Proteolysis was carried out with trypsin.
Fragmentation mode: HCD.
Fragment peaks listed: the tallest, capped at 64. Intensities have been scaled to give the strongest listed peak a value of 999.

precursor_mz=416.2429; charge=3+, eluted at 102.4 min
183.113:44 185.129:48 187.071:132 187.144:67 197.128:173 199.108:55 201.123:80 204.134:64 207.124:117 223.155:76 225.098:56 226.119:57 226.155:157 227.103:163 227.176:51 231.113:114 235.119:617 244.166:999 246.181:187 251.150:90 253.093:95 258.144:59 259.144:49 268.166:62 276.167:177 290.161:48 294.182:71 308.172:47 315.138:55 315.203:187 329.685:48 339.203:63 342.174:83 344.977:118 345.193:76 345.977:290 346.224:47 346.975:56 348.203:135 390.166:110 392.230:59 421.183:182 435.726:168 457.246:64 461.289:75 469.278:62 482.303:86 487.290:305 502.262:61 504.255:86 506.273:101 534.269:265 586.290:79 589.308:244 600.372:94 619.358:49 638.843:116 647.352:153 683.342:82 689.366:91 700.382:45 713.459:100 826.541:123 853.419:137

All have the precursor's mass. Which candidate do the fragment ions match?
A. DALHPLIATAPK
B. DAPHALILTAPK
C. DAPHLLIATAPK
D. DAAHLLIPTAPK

Option C: DAPHLLIATAPK.

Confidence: 99%
Interpreted peaks: 187.071 is b2 | 226.155 is y2-H2O | 244.166 is y2 | 315.203 is y3 | 348.203 is int(PHL) | 421.183 is b4 | 461.289 is int(PHLL) | 469.278 is y5-H2O | 482.303 is y9(2+) | 487.290 is y5 | 506.273 is a5 | 534.269 is b5 | 600.372 is y6 | 619.358 is a6 | 647.352 is b6 | 713.459 is y7 | 826.541 is y8